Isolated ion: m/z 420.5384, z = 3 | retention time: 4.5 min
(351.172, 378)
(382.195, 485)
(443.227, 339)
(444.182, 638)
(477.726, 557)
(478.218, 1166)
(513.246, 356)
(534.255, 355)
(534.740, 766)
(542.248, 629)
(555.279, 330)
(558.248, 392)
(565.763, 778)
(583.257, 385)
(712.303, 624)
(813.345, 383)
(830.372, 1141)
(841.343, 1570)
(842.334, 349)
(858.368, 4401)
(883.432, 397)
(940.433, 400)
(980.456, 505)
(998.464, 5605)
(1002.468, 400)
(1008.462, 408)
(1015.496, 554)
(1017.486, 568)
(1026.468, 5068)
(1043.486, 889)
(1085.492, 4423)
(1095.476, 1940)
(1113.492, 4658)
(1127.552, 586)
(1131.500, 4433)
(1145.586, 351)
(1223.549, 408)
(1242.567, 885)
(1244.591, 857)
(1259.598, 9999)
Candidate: DGRDREEPASK
Estimated confidence: 95%
Modified residues: none
Elemental formula: C49H82N18O21
Calculated mass: 1258.5902 Da
Error: +2.5 ppm
Explained intensity: 73%
Backbone bonds with an ion: 6 of 10
Source protein: Lupus La protein homolog (Ssb, P32067)
Residues: 394-404
Taxon: Mus musculus
Peak identities:
* 1259.598 = precursor
* 998.464 = a9
* 1026.468 = b9
* 1113.492 = b10
* 1085.492 = a10
* 858.368 = b7
* 1095.476 = b10-18
* 841.343 = b7-17
* 478.218 = b8(2+)
* 830.372 = a7
* 444.182 = b4
* 712.303 = b6-17
* 1127.552 = y10-17
* 382.195 = y10(3+)
* 1008.462 = b9-18
* 583.257 = b5-17

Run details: The origin of the sample is Mus musculus. Digested with trypsin. Mass spectrometer: timsTOF Pro.